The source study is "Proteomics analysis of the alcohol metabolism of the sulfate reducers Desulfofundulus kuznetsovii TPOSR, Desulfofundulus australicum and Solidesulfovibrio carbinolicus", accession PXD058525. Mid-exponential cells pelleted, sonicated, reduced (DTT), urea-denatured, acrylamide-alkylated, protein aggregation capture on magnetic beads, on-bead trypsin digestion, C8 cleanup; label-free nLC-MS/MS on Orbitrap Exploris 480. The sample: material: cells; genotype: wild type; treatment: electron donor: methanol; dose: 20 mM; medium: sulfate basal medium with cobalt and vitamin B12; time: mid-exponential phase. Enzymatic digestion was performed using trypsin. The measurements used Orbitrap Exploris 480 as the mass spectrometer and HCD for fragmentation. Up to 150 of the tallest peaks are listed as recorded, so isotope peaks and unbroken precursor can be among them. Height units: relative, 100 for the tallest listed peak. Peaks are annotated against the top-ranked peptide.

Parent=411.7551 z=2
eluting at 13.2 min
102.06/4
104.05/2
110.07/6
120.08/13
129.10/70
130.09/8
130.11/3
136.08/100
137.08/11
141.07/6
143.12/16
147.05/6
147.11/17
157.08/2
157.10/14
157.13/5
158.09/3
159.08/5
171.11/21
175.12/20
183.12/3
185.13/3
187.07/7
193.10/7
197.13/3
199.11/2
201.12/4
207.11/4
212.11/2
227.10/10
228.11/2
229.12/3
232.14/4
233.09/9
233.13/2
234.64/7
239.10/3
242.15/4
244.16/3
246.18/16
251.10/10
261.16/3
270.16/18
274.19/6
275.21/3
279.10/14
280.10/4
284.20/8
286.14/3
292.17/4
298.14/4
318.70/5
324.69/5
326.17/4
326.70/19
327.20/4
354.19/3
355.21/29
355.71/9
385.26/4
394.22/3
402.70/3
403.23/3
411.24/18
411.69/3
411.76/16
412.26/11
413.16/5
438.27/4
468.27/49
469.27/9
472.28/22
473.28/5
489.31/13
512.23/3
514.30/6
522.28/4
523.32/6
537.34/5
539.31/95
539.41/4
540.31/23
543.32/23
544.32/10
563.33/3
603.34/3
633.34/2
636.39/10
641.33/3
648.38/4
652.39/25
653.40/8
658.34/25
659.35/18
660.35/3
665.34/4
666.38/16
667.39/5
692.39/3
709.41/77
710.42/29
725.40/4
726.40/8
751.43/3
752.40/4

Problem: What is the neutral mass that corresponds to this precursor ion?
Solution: Computed: 821.496 Da. Method: (m/z − 1.00728) × 2.

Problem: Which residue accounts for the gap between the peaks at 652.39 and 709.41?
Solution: Observed 57.02, residue mass 57.02, matched to glycine (G).

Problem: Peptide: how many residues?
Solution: It has 8 residues.

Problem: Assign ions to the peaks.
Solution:
175.12  y1 +R
274.19  y2 +V
468.27  y4 +GH
234.64  y4++
539.31  y5 +A
270.16  y5++
652.39  y6 +L
326.70  y6++
709.41  y7 +G
355.21  y7++
171.11  b2 +LG
284.20  b3 +L
648.38  b7
324.69  b7++
158.09  y1-NH3
394.22  y3-NH3
522.28  y5-NH3
692.39  y7-NH3
143.12  a2
403.23  precursor-NH3++
157.13  int(LA-CO)
185.13  int(LA)
242.15  int(GLA)
110.07  imm H
327.20  y6++ iso1
355.71  y7++ iso1
469.27  y4 iso1
540.31  y5 iso1
653.40  y6 iso1
710.42  y7 iso1

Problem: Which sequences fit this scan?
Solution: LGLAGHVR (0.98)

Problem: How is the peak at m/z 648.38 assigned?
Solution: m/z 648.38 is assigned as b7, that is, the first 7 residues (LGLAGHV), charge 1+.

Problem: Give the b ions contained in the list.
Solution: b2, b3 and b7.

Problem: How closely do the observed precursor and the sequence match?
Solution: Taking 411.7509 as the calculated m/z, the error equals +10.3 ppm.